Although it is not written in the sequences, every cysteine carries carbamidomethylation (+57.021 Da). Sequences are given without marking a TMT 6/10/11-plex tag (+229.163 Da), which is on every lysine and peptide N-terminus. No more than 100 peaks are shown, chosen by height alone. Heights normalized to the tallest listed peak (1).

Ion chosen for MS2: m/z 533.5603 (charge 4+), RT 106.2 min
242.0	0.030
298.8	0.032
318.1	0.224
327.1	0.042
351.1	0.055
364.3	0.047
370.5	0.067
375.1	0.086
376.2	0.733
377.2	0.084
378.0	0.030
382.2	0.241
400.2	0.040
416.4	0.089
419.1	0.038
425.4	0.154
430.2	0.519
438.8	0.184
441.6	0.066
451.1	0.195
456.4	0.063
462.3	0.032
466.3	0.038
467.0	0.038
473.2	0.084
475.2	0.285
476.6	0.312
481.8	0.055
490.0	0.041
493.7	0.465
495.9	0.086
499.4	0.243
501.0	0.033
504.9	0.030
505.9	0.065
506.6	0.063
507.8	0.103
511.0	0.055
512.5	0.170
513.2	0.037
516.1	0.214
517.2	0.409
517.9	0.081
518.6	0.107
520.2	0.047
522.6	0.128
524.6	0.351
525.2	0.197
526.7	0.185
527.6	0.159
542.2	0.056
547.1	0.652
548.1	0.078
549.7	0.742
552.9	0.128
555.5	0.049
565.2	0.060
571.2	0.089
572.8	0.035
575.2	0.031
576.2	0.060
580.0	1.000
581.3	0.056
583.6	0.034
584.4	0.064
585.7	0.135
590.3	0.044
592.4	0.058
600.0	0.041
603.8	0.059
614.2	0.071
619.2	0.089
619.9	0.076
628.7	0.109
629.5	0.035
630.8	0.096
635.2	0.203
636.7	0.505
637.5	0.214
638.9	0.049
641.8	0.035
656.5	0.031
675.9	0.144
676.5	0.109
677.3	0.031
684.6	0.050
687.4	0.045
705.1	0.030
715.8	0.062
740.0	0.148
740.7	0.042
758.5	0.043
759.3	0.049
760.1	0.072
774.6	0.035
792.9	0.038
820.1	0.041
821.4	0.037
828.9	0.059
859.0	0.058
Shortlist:
#1 AVTISGTPDAIIQCVK	99%
Elemental formula: C88[13C]8H165N21[15N]2O28S
Error: -0.2 ppm
Backbone bonds with an ion: 7 of 15
From protein: Poly(rC)-binding protein 3 (Pcbp3, P57722)
Residues: 177-192
Taxon: Mus musculus
Precursor neutral mass: 2130.212 Da
Residues the ladder does not order: A1-V2, T3-G6, P8-I11, I12-Q13
Assignments: 318.1 y3²⁺ | 376.2 y1 | 377.2 y1 M+1 | 382.2 b2-H2O or y4²⁺ | 400.2 b2 | 438.8 y5²⁺ | 473.2 a3 | 475.2 y2 | 635.2 y3 | 636.7 y9²⁺ | 675.9 b12-H2O²⁺ | 740.0 b13-H2O²⁺ | 758.5 b6

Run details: The analysed material came from Mus musculus. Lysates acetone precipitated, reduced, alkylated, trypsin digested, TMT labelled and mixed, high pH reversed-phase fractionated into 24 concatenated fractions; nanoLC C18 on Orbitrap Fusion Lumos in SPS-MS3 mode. The proteins were cleaved with trypsin. Fragmentation mode: CID. MS2 resolution: low (0.5 m/z tolerance).